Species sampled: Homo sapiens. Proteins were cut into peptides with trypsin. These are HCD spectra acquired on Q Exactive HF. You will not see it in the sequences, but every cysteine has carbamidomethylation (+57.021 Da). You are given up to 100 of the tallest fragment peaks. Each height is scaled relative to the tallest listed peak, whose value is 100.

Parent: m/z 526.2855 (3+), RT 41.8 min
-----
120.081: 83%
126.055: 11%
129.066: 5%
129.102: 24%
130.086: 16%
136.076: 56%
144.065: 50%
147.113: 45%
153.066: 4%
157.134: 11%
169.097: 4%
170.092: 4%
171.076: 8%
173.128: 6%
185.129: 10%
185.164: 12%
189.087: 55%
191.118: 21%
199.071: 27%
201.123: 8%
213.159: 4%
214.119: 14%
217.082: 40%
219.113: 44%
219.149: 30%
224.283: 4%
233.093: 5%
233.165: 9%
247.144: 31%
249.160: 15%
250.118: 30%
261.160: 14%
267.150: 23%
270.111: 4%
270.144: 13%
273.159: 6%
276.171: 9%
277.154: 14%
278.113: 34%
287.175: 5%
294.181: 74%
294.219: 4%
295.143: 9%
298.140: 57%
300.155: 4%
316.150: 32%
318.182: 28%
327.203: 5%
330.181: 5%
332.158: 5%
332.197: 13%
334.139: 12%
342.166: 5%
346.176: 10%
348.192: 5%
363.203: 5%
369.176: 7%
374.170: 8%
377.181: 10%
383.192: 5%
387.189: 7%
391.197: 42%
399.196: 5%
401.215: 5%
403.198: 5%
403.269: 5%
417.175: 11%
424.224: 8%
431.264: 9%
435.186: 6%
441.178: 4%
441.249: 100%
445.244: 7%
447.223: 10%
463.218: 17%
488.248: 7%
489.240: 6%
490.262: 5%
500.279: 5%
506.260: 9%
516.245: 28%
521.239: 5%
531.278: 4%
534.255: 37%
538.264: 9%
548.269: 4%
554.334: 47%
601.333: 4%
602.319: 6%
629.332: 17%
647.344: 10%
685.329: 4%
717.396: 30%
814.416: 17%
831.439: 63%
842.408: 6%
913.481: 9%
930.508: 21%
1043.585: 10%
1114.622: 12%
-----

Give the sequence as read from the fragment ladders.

For precursor m/z 526.2855 and charge 3+: neutral mass 1575.835 Da.

y series, read from the C-terminus, starting from water plus a proton (19.018):
y1 147.113: +128.095 = K
y2 294.181: +147.068 = F
y3 441.249: +147.068 = F
y4 554.334: +113.085 = L/I
y5 717.396: +163.062 = Y
y6 831.439: +114.043 = N
y7 930.508: +99.069 = V
y8 1043.585: +113.077 = L/I
y9 1114.622: +71.037 = A
Spacing between the final y ion and MH+: 462.22 = an open gap

b ions in order from the N-terminus, measured from a proton (1.007):
b2 217.082: +216.075 = a gap that fits D + T, or E + S (order open)
b3 316.150: +99.068 = V
b4 463.218: +147.068 = F
b5 534.255: +71.037 = A
b6 647.344: +113.089 = L/I

From these steps alone: (216.075 Da)VFALVNYLFFK. L is written for L/I.

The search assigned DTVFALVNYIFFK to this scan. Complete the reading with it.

- DT: calculated 216.075, observed 216.075
Its calculated mass is 1575.834 Da, and the precursor gives 1575.835.

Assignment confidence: 0.99
Peak annotations:
441.25,y3
120.08,Imm-F
294.18,y2
831.44,y6
298.14,b3-18
136.08,Imm-Y
189.09,a2
554.33,y4
147.11,y1
219.11,int FA
391.20,int NYI
217.08,b2
534.26,b5
278.11,int NY
316.15,b3
247.14,int VF
219.15,int VF-28
717.40,y5
250.12,int NY-28
318.18,int VFA
516.25,b5-18
199.07,b2-18
129.10,y1-18
267.15,int FF-28
191.12,int FA-28
930.51,y7
463.22,b4
629.33,b6-18
814.42,y6-17
130.09,y1-17
277.15,y2-17
261.16,int IF
214.12,int VN
332.20,int FAL
1114.62,y9
185.16,int LV-28
157.13,int AL-28
647.34,b6
377.18,int VNY
185.13,int AL
1043.59,y8
538.26,int NYIF
913.48,y7-17
233.17,int IF-28
431.26,int VFAL
295.14,int FF
506.26,a5
276.17,y2-18
424.22,y3-17
201.12,int TV
173.13,int TV-28
327.20,int LVN
490.26,int LVNY
330.18,int TVF-18
348.19,int TVF
213.16,int LV